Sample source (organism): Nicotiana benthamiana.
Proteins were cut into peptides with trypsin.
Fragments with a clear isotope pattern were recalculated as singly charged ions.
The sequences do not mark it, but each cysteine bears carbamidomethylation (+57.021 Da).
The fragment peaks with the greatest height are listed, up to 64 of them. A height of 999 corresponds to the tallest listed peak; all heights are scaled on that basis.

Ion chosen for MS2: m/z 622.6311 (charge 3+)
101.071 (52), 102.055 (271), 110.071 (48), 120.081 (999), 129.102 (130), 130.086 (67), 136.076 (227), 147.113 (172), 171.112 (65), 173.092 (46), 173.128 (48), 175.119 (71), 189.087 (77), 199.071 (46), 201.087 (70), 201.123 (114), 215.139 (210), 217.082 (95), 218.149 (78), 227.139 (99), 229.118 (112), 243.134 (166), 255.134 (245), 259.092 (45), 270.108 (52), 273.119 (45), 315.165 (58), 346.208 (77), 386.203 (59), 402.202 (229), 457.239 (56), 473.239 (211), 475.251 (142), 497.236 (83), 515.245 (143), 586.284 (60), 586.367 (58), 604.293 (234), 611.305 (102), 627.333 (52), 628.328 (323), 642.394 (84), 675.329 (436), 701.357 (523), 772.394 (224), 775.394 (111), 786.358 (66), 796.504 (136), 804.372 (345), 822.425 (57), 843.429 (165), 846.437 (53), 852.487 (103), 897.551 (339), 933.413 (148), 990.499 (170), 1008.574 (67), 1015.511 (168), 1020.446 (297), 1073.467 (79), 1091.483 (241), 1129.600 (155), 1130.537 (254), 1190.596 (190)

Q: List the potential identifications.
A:
#1 LEASNLFASEEAEEQAK, high, 99%

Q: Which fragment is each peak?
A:
147.113 → y1
218.149 → y2
346.208 → y3
475.251 → y4
604.293 → y5
675.329 → y6
804.372 → y7
933.413 → y8
1020.446 → y9
1091.483 → y10
243.134 → b2
515.245 → b5
628.328 → b6
775.394 → b7
846.437 → b8
129.102 → y1-18
130.086 → y1-17
201.123 → y2-17
457.239 → y4-18
586.284 → y5-18
786.358 → y7-18
1073.467 → y10-18
497.236 → b5-18
611.305 → b6-17
215.139 → a2
173.092 → internal EA-28
189.087 → internal SE-28
199.071 → internal SE-18
201.087 → internal EA
217.082 → internal SE
259.092 → internal EE
273.119 → internal ASN
315.165 → internal SNL
386.203 → internal ASNL
101.071 → imm. Q
102.055 → imm. E
120.081 → imm. F

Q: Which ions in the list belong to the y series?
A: y1, y2, y3, y4, y5, y6, y7, y8, y9 and y10.

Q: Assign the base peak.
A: The peak at m/z 120.081 belongs to imm. F, i.e. the immonium ion of phenylalanine.

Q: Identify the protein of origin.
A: U2 small nuclear ribonucleoprotein A' (LOC104239324, A0A1U7XZ35, Nicotiana sylvestris), residues 156 to 172 (shared; other genes: 1).

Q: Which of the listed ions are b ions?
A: b2, b5, b6, b7 and b8.